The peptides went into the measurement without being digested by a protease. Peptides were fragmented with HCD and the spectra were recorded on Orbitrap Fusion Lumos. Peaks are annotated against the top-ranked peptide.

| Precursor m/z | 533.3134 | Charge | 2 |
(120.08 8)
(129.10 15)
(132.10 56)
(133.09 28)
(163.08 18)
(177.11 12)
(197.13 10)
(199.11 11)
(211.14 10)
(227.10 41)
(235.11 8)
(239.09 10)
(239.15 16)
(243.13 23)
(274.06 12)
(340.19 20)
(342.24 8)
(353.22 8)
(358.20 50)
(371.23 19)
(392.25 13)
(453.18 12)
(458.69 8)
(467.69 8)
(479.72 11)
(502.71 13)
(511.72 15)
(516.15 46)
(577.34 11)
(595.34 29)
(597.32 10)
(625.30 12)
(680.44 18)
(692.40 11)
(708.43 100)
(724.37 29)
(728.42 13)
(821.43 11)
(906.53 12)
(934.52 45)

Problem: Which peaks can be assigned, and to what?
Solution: 132.10 (y1), 358.20 (y3), 728.42 (y6), 595.34 (b5), 708.43 (b6), 934.52 (b8), 243.13 (y2-H2O), 340.19 (y3-H2O), 577.34 (b5-H2O), 197.13 (a2), 680.44 (a6), 906.53 (a8), 199.11 (internal-PE-CO), 211.14 (internal-LP), 227.10 (internal-PE), 353.22 (internal-IKE-H2O), 371.23 (internal-IKE)

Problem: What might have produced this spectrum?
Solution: [Gln->pyro-Glu]-QLIKELPEL (confidence 0.99)

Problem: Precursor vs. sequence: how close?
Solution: Calculated m/z 533.3132 implies an error of +0.5 ppm.